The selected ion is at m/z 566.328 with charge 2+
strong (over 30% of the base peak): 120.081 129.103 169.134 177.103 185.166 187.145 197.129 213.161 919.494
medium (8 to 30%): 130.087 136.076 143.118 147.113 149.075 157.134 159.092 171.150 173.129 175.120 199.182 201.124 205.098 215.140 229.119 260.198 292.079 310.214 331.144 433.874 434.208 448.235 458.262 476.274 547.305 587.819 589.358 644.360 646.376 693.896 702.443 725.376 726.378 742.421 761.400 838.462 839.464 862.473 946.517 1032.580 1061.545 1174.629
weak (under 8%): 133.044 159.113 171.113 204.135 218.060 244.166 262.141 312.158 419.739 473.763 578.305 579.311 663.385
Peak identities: 129.103 (y1-18) | 130.087 (y1-17) | 133.044 (imm. C(cam)) | 147.113 (y1) | 185.166 (a2) | 213.161 (b2) | 260.198 (y2) | 331.144 (int(LGC(cam))) | 458.262 (y4-18) | 476.274 (y4) | 589.358 (y5) | 702.443 (y6) | 862.473 (y7) | 919.494 (y8) | 1032.580 (y9)
Interpretation: VLGC(cam)ILSELK
Confidence: 0.99
Modifications: carbamidomethylation on C4
Elemental formula: C50H90N12O15S
Cleavages seen: 8 of 9
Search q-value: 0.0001
Protein's organism: Homo sapiens
Order not fixed by the main ion series: S7-E8

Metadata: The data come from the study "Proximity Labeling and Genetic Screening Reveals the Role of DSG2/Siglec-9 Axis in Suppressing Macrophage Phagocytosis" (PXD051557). Source species: Homo sapiens. Recorded for this sample: strain: A375 melanoma cell line; material: cells; extract: streptavidin enrichment of biotinylated proteins. Digestion protease: trypsin. MS instrument: Q Exactive | fragmentation: HCD.